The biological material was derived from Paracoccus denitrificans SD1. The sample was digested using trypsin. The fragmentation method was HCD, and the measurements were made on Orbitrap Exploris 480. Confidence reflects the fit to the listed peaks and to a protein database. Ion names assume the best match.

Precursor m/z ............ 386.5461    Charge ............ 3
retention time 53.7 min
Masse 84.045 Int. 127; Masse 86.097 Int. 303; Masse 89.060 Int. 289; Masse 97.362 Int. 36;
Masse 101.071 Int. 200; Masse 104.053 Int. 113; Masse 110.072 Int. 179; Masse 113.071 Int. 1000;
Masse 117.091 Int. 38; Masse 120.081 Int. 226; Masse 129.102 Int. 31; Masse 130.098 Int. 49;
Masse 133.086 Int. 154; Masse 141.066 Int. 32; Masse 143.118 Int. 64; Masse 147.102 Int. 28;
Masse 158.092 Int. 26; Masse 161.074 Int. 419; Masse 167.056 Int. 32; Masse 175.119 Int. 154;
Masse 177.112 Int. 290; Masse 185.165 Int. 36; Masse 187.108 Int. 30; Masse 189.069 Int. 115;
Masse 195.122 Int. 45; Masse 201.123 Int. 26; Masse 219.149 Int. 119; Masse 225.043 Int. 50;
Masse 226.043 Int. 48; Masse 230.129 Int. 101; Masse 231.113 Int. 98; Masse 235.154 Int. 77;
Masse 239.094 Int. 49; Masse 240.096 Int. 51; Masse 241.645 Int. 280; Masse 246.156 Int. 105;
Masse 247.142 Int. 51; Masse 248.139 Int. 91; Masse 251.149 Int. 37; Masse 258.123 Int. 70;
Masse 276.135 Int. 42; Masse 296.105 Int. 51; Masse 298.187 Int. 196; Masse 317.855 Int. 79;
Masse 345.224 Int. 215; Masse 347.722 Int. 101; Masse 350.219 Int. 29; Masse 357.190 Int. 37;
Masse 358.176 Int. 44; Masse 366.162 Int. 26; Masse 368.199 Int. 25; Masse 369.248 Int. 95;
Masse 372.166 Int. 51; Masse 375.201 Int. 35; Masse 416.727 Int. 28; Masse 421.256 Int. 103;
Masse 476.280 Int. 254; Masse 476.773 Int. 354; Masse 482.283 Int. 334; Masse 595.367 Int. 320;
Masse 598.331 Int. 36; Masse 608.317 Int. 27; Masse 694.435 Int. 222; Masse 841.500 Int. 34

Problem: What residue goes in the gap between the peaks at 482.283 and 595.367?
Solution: The two peaks differ by 113.084; this matches leucine or isoleucine (L/I), residue mass 113.084.

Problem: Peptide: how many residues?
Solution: A total of 10 residues.

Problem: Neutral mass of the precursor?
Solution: Mass (neutral) 1156.616 Da, computed as (m/z − 1.00728) × 3.

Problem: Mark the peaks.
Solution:
* 175.119 = y1
* 246.156 = y2
* 345.224 = y3
* 482.283 = y4
* 241.645 = y4(2+)
* 595.367 = y5
* 298.187 = y5(2+)
* 694.435 = y6
* 347.722 = y6(2+)
* 841.500 = y7
* 421.256 = y7(2+)
* 189.069 = b2
* 158.092 = y1-17
* 476.773 = y8-17(2+)
* 161.074 = a2
* 219.149 = internal FV-28
* 247.142 = internal FV
* 248.139 = internal QF-28
* 251.149 = internal LH
* 276.135 = internal QF
* 350.219 = internal VLH
* 375.201 = internal QFV
* 84.045 = immonium Q-17
* 86.097 = immonium L/I
* 101.071 = immonium Q
* 104.053 = immonium M
* 110.072 = immonium H
* 120.081 = immonium F

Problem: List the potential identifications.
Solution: GMQFVLHVAR
Estimated probability: 99%
Not ruled out: -